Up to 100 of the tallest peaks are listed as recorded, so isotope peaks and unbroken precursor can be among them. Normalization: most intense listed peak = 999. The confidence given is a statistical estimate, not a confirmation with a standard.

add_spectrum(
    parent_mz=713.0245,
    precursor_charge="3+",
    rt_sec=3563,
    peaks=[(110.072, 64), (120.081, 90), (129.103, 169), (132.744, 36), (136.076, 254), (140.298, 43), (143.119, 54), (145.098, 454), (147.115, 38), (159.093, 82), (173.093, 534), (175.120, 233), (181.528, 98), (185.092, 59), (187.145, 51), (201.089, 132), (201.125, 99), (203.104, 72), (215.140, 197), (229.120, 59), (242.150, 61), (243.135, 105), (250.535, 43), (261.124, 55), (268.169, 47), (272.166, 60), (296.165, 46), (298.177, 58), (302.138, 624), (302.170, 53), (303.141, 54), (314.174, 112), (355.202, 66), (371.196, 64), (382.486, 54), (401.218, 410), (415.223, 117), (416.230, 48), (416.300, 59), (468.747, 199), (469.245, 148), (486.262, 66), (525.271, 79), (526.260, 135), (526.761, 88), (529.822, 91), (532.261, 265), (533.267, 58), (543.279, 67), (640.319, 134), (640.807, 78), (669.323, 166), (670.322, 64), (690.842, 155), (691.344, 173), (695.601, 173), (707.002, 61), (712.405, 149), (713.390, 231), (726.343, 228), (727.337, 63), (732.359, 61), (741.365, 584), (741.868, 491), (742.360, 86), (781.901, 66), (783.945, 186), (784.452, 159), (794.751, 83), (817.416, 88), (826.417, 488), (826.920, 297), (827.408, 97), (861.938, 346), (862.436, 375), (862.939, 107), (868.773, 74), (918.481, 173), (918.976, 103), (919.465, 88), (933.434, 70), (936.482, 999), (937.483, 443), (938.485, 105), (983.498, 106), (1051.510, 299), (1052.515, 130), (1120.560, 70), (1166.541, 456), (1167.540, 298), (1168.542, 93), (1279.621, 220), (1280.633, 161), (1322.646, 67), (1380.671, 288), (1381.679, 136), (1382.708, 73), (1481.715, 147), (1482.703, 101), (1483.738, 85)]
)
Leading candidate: TAELAGITTLDDPLGHMPER [secure]
PTMs: none
Chemical formula: C91H149N25O32S
Calculated monoisotopic mass: 2136.0521 Da
Mass error: -0.2 ppm
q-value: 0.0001
From protein: Myeloid differentiation primary response protein MyD88 (MYD88, Q99836)
Residues: 141-160
Taxon: Homo sapiens
Neutral mass: 2136.052 Da
Stretches of unproven order: T1-A2, P13-L14, P18-E19
Identified fragments:
175.120 y1 +R
401.218 y3 +PE
532.261 y4 +M
669.323 y5 +H
726.343 y6 +G
936.482 y8 +PL
468.747 y8++
1051.510 y9 +D
526.260 y9++
1166.541 y10 +D
1279.621 y11 +L
640.319 y11++
1380.671 y12 +T
690.842 y12++
1481.715 y13 +T
741.365 y13++
826.417 y15++ +GI
861.938 y16++ +A
918.481 y17++ +L
173.093 b2 +TA
302.138 b3 +E
415.223 b4 +L
486.262 b5 +A
543.279 b6 +G
919.465 y8-NH3
732.359 y13-H2O++
817.416 y15-H2O++
525.271 b6-H2O
145.098 a2
185.092 int TT-H2O
187.145 int IT-CO
201.089 int AE
201.125 int LD-CO
203.104 int TT
215.140 int IT
229.120 int LD
243.135 int EL
268.169 int PLG
272.166 int GIT
296.165 int AEL-H2O
314.174 int AEL
371.196 int ELAG
110.072 Imm-H
303.141 b3 iso1
416.230 b4 iso1
469.245 y8++ iso1
526.761 y9++ iso1
533.267 y4 iso1
670.322 y5 iso1
691.344 y12++ iso1
741.868 y13++ iso1
826.920 y15++ iso1
862.436 y16++ iso1
862.939 y16++ iso2
918.976 y17++ iso1
937.483 y8 iso1
938.485 y8 iso2
1052.515 y9 iso1
1167.540 y10 iso1
1168.542 y10 iso2
1280.633 y11 iso1
1381.679 y12 iso1

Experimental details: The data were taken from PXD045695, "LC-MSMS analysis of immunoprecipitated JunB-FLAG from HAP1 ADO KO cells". Species: Homo sapiens. Sample conditions: strain: HAP1; material: cells; genotype: ADO knockout, transfected with JUNB-FLAG plasmid; health: chronic myelogenous leukemia derived cell line; treatment: non-targeting control siRNA; dose: 25 nM siRNA; medium: IMDM; extract: JUNB-FLAG immunoprecipitation (Flag-Trap), Arg-C digest. Acquisition: HCD on Orbitrap Eclipse.